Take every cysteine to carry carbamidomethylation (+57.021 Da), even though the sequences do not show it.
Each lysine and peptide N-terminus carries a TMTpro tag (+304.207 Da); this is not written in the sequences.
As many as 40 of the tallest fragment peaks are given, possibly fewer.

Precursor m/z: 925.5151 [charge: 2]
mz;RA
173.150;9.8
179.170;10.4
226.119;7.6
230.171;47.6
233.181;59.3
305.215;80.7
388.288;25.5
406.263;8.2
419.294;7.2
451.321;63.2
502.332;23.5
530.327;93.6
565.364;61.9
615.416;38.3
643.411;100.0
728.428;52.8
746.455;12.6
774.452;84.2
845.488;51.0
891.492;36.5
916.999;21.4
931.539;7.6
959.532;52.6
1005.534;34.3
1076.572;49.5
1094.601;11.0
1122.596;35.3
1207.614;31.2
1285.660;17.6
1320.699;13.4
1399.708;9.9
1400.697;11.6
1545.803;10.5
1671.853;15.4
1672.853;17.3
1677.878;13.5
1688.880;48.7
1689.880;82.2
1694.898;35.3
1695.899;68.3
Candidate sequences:
1. PQLMANYYNK: 0.99
Elemental formula: C72[13C]14H134N16[15N]4O22S; Precursor error: +5.6 ppm; Backbone bonds with an ion: 8 of 9; From protein: Eukaryotic translation initiation factor 3 subunit A (EIF3A, Q14152); Taxon: Homo sapiens; Measured neutral mass: 1849.016 Da
Fragment matches:
305.215: cleaved tag
451.321: y1
502.332: a2
530.327: b2
565.364: y2
615.416: a3
643.411: b3
728.428: y3
746.455: a4
774.452: b4
845.488: b5
891.492: y4
916.999: parent-NH3^2
931.539: a6
959.532: b6
1005.534: y5
1076.572: y6
1094.601: a7
1122.596: b7
1207.614: y7
1285.660: b8
1320.699: y8
1399.708: b9

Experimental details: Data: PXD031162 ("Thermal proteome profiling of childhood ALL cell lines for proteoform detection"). Taxon: Homo sapiens. Recorded for this sample: material: cells; health: childhood B cell precursor acute lymphoblastic leukemia; extract: soluble protein after heat treatment; fraction: 56. The proteins had been digested by trypsin. The instrument was Q Exactive HF, and the fragmentation method was HCD.